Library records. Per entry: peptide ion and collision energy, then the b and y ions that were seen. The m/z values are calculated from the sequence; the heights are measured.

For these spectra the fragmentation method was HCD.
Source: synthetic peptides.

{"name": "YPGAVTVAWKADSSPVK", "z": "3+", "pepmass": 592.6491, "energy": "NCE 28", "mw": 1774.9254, "mz": [147.113,246.181,261.123,318.145,343.234,389.182,416.232,488.250,509.272,517.298,544.790,594.325,630.325,632.325,644.848,688.366,694.383,703.362,717.357,729.901,758.412,759.404,806.938,945.483,1017.536,1088.573,1187.642,1288.690], "intensity": [263,32,183,44,87,55,85,24,89,139,77,61,30,97,221,46,191,372,26,147,999,148,578,31,86,85,31,52], "assignment": ["y1","y2","b2","b3","y3","b4","y8++","b5","y9++","y5","y10++","y11++","b12++","y6","y12++","b7","y13++","y7","b14++","y14++","y15++","b8","y16++","b9","y9","y10","y11","y12"]}

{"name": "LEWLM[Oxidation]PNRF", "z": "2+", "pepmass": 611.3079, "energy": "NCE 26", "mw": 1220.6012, "mz": [166.086,243.134,322.187,340.663,397.205,429.213,436.230,490.245,528.768,533.283,542.297,554.766,680.318,689.333,793.403,900.428,979.482,1056.530,1108.524], "intensity": [44,305,22,23,23,302,9,601,58,999,124,41,592,189,405,6,476,5,61], "assignment": ["y1","b2","y2","y5++","y6++","b3","y3","y7++","b8++","y4","b4","y8++","y5","b5","y6","b7","y7","b8","y8"]}

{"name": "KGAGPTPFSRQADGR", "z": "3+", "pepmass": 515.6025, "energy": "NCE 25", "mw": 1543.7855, "mz": [175.119,186.124,232.140,257.161,314.182,418.204,500.272,512.283,517.262,546.263,599.820,616.313,644.823,657.333,680.342,685.844,708.853], "intensity": [20,37,658,24,27,8,35,37,48,22,12,133,162,999,183,11,879], "assignment": ["y1","b2","y2","b3","b4","y4","b10++","b6","y9++","y5","b12++","y11++","y12++","b13++","y13++","b14++","y14++"]}

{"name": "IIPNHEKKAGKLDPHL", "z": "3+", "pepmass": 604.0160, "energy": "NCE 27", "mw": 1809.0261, "mz": [132.102,227.175,269.161,366.214,686.888,722.917,743.910,792.436,848.978], "intensity": [21,160,60,657,34,413,23,999,24], "assignment": ["y1","b2","y2","y3","y12++","b13++","y13++","y14++","y15++"]}

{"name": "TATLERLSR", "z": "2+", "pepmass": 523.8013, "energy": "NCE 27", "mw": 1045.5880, "mz": [173.092,175.119,262.151,266.172,274.140,375.235,387.224,387.235,437.759,473.277,516.266,531.336,660.379,672.367,785.452,872.484,874.510], "intensity": [793,999,176,979,311,233,161,161,715,162,275,516,139,183,114,794,106], "assignment": ["b2","y1","y2","y4++","b3","y3","b4","y6++","y7++","y8++","b5","y4","y5","b6","b7","b8","y7"]}

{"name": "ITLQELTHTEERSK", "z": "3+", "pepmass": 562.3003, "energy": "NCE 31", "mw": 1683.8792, "mz": [147.113,215.139,234.145,390.246,443.723,494.246,519.285,519.289,550.788,585.324,615.310,648.328,648.331,679.339,735.881,749.379,786.405,886.438,987.485], "intensity": [175,370,31,28,57,62,80,80,124,82,405,95,95,409,999,137,844,63,60], "assignment": ["y1","b2","y2","y3","y7++","y8++","b9++","y4","y9++","b5","y10++","b11++","y5","y11++","y12++","y6","y13++","y7","y8"]}

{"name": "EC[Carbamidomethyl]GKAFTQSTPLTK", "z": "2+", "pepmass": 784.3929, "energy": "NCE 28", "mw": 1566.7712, "mz": [147.113,248.160,290.081,347.102,458.297,475.197,546.234,559.345,611.346,639.856,646.377,693.302,711.340,719.872,774.436,794.350,875.483,922.409,1022.552,1093.589,1110.488,1221.684,1278.705,1320.625], "intensity": [173,435,232,85,999,74,276,124,124,282,159,161,58,404,179,85,459,47,583,788,226,31,195,98], "assignment": ["y1","y2","b2","b3","y4","b4","b5","y5","y11++","y12++","y6","b6","b13++","y13++","y7","b7","y8","b8","y9","y10","b10","y11","y12","b12"]}

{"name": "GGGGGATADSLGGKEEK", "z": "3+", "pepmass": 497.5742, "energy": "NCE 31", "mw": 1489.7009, "mz": [115.050,147.113,172.072,229.093,276.155,286.115,324.172,357.152,380.714,405.198,424.230,458.199,481.743,517.262,533.293,567.786,590.314,603.304,631.815,647.336,660.326,688.836,717.347,731.295,760.420,847.452,962.479,1033.516,1134.564], "intensity": [422,91,297,148,145,83,47,70,45,41,98,14,176,407,21,999,78,364,541,405,465,463,13,13,97,137,178,88,32], "assignment": ["b2","y1","b3","b4","y2","b5","y6++","b6","y7++","y3","y8++","b7","y9++","y10++","y4","y11++","y5","y12++","y13++","y6","y14++","y15++","y16++","b10","y7","y8","y9","y10","y11"]}

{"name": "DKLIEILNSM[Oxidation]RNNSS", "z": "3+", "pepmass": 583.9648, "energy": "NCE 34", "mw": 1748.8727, "mz": [106.050,193.082,244.129,300.174,357.213,470.297,577.269,599.340,712.424,722.385,724.304,779.406,811.336,825.508,925.379,1038.463], "intensity": [481,360,521,40,669,430,177,928,999,50,133,84,235,124,333,35], "assignment": ["y1","y2","b2","b5++","b3","b4","y5","b5","b6","b12++","y6","b13++","y7","b7","y8","y9"]}

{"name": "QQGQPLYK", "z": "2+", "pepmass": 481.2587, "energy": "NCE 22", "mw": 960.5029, "mz": [147.113,257.124,310.176,314.146,324.689,353.200,417.229,423.260,442.204,520.313,648.372,652.341,705.393,815.405,833.452], "intensity": [82,67,156,188,2,8,8,23,16,999,21,8,300,12,14], "assignment": ["y1","b2","y2","b3","y5++","y6++","y7++","y3","b4","y4","y5","b6","y6","b7","y7"]}

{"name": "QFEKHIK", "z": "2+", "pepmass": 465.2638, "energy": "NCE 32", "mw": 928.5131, "mz": [147.113,260.197,397.256,401.235,525.351,654.393], "intensity": [999,362,475,109,249,396], "assignment": ["y1","y2","y3","y6++","y4","y5"]}

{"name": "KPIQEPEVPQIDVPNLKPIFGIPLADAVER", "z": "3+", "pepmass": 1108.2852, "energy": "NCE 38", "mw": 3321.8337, "mz": [175.119,226.155,304.162,339.239,461.256,467.298,474.267,573.811,589.294,596.340,660.331,687.867,699.393,763.440,773.415,822.436,870.468,921.504,925.530,983.552,1040.573,1146.615,1187.642,1201.676,1259.699,1300.726,1374.726,1397.779,1473.795,1525.874,1638.958,1753.001,1850.053], "intensity": [105,57,25,63,11,34,442,22,36,169,22,34,11,28,12,101,327,488,24,26,134,59,128,52,24,55,92,999,93,93,16,17,80], "assignment": ["y1","b2","y2","b3","b8++","b4","y4","b10++","y5","b5","y6","b12++","y13++","y14++","y7","b7","y8","b8","y17++","y9","y10","b10","y11","y22++","b11","y12","b12","y13","b13","y14","y15","y16","y17"]}